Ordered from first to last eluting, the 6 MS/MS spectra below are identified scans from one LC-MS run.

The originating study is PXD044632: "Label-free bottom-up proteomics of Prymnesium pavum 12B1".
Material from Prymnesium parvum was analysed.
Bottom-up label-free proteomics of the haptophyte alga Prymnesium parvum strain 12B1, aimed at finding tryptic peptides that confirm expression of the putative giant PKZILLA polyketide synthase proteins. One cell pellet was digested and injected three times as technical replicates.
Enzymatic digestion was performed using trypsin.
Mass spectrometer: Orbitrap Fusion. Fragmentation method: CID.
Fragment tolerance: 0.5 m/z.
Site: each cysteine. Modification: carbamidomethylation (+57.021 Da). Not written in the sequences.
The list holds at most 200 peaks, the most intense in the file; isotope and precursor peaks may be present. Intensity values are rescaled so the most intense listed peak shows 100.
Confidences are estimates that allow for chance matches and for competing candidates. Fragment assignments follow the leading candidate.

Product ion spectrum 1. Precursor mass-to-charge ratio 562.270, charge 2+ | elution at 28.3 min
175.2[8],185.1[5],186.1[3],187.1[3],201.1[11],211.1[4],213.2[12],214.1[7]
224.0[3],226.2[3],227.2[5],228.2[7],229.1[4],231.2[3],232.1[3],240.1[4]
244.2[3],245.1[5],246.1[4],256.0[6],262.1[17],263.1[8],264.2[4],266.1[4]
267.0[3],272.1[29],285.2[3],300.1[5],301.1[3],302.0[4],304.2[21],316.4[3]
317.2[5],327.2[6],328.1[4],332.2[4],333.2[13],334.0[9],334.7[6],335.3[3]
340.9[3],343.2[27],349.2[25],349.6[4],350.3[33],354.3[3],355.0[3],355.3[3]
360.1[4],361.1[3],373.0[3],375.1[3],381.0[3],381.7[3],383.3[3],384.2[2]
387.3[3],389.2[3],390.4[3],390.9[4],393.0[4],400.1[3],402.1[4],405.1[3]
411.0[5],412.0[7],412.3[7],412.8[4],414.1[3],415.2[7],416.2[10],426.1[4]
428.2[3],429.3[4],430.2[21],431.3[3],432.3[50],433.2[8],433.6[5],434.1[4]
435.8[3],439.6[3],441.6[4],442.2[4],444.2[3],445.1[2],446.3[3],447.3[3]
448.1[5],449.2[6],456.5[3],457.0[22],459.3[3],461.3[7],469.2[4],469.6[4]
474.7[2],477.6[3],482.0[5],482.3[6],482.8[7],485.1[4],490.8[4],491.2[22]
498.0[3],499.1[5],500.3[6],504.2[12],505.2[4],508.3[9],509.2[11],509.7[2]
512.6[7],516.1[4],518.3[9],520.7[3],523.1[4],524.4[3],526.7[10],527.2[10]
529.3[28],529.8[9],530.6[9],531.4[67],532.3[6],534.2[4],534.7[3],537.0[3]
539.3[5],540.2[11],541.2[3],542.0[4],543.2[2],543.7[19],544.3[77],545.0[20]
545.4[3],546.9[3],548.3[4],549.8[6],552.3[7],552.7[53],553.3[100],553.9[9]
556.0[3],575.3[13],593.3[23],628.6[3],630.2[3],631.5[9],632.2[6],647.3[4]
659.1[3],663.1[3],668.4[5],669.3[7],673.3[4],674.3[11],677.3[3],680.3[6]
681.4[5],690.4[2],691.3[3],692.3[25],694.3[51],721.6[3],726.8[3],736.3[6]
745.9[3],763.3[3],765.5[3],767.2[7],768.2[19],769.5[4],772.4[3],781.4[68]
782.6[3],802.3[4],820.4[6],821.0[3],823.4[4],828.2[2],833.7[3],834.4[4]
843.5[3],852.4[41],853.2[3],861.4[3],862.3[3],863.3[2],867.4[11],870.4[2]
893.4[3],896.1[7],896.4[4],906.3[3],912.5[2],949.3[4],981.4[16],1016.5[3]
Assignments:
precursor-H2O^2 553.3
y6 781.4
y4 531.4
y5 694.3
y3 432.3
y7 852.4
b3 272.1
b4 343.2
b7 692.3
b6 593.3
y8^2 491.2
b5 430.2
y2 304.2
y8 981.4
b6-H2O 575.3
b7-H2O 674.3
y9^2 526.7
y3 M+1 433.2
y1 175.2
b8 820.4
y4 M+1 532.3
y6 M+1 782.6
b5 M+1 431.3
a3 244.2
Shortlist:
1. AAEASYVQER: 99%
Explained intensity: 37% | Bond coverage: 9 of 9 | Protein match: Clathrin light chain (AB1Y20_006452, A0AB34IZU8)

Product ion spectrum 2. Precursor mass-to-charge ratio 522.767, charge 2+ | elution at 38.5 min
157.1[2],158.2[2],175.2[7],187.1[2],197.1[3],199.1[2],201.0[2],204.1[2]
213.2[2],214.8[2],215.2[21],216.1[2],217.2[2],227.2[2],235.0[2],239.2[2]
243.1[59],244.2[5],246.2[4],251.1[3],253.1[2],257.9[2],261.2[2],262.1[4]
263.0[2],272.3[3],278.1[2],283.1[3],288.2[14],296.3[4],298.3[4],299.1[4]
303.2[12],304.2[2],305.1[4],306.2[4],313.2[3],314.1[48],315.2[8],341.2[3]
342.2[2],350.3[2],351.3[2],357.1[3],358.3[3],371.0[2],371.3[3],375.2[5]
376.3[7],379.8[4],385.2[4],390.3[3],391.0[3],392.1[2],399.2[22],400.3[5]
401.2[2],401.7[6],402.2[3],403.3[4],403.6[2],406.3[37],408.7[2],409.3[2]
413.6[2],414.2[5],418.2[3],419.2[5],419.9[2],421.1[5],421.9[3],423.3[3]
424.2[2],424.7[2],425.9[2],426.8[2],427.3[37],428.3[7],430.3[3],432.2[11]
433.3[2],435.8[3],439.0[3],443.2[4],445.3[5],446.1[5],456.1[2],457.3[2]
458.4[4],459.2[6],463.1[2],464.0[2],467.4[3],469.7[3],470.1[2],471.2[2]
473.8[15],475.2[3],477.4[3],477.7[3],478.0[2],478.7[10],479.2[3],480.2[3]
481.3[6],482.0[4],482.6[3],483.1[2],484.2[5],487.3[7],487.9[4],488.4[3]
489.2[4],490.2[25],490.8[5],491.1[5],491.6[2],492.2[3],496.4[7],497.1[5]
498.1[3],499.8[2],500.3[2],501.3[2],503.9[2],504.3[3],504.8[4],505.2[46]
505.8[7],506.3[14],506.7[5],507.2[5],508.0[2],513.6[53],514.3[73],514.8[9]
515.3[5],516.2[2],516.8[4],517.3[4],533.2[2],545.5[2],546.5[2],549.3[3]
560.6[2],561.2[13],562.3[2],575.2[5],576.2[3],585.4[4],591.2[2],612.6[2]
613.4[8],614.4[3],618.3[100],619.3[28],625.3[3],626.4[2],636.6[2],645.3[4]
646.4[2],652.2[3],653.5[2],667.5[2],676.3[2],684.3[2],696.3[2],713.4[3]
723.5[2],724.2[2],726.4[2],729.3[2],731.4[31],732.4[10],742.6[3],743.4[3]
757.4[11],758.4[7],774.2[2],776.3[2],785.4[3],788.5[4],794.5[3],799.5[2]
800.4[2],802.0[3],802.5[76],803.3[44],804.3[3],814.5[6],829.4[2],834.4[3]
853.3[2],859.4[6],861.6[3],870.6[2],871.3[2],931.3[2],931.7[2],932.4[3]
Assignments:
y6 618.3
y8 802.5
b2 243.1
precursor-H2O^2 513.6
b3 314.1
y8 M+1 803.3
b4 427.3
y7 731.4
y6 M+1 619.3
a4 399.2
a2 215.2
y5 561.2
y3 303.2
y4 432.2
y7 M+1 732.4
b4 M+1 428.3
y1 175.2
b5 484.2
y2 246.2
y5 M+1 562.3
y4 M+1 433.3
Shortlist:
1. LEALGEEGAR: 99%
Explained intensity: 43% | Bond coverage: 8 of 9 | Protein match: Glucosidase 2 subunit beta (AB1Y20_011864, A0AB34IKM1)

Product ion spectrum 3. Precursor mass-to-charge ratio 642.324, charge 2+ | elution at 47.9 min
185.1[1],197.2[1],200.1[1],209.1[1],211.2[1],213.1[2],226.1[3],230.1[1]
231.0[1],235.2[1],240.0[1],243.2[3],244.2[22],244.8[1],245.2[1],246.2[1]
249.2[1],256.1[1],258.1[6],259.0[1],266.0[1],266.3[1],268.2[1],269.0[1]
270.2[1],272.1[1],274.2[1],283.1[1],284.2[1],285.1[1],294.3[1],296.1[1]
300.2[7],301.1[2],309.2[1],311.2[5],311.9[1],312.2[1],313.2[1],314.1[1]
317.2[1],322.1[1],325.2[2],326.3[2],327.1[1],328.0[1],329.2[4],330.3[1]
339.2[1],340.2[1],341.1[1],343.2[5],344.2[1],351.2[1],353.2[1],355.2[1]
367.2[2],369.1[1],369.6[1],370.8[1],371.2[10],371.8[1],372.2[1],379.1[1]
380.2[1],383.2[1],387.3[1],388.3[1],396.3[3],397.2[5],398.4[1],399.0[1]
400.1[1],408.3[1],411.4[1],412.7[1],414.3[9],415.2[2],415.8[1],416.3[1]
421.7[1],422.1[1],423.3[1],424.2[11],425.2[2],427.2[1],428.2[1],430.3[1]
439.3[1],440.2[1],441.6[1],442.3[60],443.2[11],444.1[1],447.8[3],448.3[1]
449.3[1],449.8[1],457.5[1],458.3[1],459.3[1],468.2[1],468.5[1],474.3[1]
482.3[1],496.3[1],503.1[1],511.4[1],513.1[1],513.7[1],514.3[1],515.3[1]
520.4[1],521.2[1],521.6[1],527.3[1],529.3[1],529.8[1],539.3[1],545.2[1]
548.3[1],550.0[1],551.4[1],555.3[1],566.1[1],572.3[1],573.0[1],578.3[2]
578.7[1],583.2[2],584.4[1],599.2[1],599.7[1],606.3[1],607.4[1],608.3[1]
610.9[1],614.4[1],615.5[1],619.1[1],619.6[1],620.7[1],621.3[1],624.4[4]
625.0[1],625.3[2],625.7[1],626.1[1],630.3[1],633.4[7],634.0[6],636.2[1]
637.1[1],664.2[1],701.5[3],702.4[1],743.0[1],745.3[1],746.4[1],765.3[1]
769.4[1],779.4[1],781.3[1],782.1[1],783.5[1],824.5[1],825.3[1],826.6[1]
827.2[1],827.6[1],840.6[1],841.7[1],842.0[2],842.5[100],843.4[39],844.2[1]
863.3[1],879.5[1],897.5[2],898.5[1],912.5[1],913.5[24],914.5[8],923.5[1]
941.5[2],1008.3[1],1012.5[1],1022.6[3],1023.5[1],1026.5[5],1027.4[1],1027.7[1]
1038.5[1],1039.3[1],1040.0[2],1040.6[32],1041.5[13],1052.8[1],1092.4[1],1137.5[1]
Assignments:
y8 842.5
b5 442.3
y8 M+1 843.4
b11 1040.6
y9 913.5
y2 244.2
b11 M+1 1041.5
b5-H2O 424.2
b5 M+1 443.2
b4 371.2
y4 414.3
y9 M+1 914.5
precursor-H2O^2 633.4
b3 258.1
y4-NH3 397.2
y10 1026.5
y4-H2O 396.3
b11-H2O 1022.6
y2-H2O 226.1
y3-NH3 326.3
y4 M+1 415.2
y10 M+1 1027.4
b11-H2O M+1 1023.5
Shortlist:
1. AGELAPDDTAVPK: 99%
Explained intensity: 71% | Bond coverage: 5 of 12 | Protein match: Uncharacterized protein (AB1Y20_018625, A0AB34JNS2)

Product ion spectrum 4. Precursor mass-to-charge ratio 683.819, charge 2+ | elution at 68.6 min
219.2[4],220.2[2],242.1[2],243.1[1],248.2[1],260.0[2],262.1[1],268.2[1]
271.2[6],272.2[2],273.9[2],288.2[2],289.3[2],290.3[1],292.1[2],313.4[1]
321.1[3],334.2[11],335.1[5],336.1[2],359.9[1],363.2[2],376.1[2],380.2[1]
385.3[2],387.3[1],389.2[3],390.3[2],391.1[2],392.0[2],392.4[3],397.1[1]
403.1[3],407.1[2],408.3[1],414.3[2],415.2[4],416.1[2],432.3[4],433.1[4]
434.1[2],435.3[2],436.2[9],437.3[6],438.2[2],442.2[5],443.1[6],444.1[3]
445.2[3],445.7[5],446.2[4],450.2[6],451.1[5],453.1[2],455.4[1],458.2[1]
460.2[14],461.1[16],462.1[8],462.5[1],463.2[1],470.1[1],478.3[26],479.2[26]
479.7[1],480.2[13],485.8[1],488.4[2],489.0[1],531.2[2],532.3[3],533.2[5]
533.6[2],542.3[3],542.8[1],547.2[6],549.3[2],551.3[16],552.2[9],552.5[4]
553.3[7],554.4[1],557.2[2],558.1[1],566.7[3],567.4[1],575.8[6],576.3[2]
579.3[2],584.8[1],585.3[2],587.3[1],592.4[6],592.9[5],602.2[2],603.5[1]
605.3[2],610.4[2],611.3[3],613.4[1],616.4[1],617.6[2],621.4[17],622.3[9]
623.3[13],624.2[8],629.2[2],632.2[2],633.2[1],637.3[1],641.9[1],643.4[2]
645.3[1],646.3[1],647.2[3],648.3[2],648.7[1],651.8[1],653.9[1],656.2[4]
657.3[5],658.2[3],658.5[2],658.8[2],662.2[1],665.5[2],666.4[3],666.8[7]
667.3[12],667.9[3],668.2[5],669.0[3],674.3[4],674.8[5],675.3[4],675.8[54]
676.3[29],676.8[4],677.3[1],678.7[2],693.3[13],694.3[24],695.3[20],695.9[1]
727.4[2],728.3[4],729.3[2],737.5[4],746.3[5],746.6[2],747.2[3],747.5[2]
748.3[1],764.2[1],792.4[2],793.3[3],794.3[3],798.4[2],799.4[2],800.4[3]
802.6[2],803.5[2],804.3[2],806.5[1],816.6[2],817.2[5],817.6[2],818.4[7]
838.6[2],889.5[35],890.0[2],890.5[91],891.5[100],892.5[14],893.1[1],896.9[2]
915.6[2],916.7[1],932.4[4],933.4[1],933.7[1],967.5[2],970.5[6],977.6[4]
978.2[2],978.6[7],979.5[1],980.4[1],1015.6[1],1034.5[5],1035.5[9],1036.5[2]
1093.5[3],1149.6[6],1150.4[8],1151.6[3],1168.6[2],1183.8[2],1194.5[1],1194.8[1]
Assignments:
precursor-NH3^2 675.8
y8 889.5
y6-NH3 676.3
b5 478.3
y4 551.3
b5-H2O 460.2
y6 693.3
b3 334.2
y5 622.3
y3 436.2
y2-H2O 271.2
a5 450.2
b2 219.2
b7 674.3
Shortlist:
1. FADGSPVAADFNR: 99%
Explained intensity: 22% | Bond coverage: 7 of 12 | Protein match: Aminotransferase class I/classII large domain-containing protein (AB1Y20_015274, A0AB34JX97)

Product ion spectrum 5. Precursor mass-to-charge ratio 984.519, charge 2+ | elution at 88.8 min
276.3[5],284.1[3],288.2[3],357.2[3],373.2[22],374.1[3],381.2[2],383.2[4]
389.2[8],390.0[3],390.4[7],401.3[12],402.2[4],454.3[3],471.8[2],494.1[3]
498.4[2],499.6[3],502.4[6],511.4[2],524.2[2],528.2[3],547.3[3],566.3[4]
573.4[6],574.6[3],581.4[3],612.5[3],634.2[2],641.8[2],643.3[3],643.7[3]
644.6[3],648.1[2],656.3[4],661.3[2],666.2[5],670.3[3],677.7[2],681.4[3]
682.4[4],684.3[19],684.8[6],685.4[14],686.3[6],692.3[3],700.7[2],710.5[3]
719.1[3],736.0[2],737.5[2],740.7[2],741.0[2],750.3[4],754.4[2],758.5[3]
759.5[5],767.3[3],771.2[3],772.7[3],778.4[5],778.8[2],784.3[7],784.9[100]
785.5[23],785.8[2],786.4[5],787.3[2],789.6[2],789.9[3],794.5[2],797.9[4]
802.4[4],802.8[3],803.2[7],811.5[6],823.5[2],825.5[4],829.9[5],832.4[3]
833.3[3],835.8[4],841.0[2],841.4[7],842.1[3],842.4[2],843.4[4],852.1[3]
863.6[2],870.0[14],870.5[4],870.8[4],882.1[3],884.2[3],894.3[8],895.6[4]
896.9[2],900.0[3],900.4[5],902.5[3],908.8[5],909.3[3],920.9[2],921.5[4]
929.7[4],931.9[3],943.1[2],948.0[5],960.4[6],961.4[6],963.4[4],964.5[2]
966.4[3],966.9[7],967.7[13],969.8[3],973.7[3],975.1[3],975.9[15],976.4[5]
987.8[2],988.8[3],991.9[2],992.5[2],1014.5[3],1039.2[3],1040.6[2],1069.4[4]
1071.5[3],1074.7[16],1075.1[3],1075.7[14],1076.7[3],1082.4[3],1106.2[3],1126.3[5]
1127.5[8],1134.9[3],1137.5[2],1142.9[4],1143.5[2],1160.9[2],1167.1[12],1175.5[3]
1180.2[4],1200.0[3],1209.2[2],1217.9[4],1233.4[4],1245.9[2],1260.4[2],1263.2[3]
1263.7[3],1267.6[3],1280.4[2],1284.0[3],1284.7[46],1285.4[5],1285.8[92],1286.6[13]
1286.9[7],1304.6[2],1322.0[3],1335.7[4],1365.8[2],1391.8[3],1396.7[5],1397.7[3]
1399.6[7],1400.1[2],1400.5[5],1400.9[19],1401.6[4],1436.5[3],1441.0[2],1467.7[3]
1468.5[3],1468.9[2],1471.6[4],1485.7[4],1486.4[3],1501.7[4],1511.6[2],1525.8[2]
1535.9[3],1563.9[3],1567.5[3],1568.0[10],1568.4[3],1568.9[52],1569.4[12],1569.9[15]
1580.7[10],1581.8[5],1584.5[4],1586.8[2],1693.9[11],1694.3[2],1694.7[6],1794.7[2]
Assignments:
y12 1284.7
a4 373.2
b7 684.3
y10 1074.7
y17^2 870.0
b4 401.3
y15 1568.0
y3 389.2
y4 502.4
y5 573.4
y2 276.3
b4-H2O 383.2
b4 M+1 402.2
b3 288.2
y7 758.5
b5 498.4
Shortlist:
1. TEGLPADPLSTQNAAIITR: 99%
Explained intensity: 15% | Bond coverage: 11 of 18 | Protein match: Uncharacterized protein (AB1Y20_001598, A0AB34K876)

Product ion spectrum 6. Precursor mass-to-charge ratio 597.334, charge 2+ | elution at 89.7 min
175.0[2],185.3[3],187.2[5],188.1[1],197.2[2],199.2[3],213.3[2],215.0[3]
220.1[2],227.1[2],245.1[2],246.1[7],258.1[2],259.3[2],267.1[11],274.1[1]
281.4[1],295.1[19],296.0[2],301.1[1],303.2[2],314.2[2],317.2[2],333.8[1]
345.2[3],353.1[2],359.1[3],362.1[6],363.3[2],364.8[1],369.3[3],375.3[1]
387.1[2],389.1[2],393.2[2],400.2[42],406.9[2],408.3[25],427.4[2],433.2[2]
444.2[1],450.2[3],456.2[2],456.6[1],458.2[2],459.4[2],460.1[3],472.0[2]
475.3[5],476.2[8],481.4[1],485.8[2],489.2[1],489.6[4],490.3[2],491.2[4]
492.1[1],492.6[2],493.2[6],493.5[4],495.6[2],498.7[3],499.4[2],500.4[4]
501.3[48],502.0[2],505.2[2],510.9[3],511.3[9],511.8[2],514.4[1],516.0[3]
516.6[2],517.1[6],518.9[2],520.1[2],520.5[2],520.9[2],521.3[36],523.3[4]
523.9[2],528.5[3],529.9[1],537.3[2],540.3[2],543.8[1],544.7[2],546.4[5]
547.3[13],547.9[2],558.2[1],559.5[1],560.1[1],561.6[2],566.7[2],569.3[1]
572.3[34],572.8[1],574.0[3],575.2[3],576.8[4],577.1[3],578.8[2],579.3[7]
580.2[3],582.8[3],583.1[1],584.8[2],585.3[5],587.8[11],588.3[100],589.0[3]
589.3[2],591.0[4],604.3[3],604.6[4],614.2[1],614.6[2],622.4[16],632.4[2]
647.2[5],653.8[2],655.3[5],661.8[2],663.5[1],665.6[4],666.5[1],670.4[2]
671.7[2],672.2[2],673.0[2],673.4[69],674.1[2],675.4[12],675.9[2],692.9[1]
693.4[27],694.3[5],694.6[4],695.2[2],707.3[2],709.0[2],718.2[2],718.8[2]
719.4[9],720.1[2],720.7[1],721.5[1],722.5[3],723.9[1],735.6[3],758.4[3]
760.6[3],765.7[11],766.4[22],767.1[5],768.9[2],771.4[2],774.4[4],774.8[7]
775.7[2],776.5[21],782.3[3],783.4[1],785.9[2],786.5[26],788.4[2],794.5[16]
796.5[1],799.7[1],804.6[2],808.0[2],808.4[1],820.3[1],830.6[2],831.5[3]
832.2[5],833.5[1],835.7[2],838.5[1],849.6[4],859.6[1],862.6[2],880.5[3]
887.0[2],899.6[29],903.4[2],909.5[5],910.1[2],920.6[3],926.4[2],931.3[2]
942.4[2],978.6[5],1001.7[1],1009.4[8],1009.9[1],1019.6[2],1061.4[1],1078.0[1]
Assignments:
precursor-H2O^2 588.3
y6 673.4
y4 501.3
y3 400.2
b4 521.3
y5 572.3
y8 899.6
b6 693.4
y7 786.5
b3 408.3
b7-H2O 776.5
b2 295.1
b5 622.4
b7 794.5
b6-H2O 675.4
a2 267.1
b6 M+1 694.3
b9 1019.6
Shortlist:
1. FFLLTATPQR: 99%
Explained intensity: 52% | Bond coverage: 7 of 9 | Protein match: Helicase ATP-binding domain-containing protein (AB1Y20_018555, A0AB34JNK0)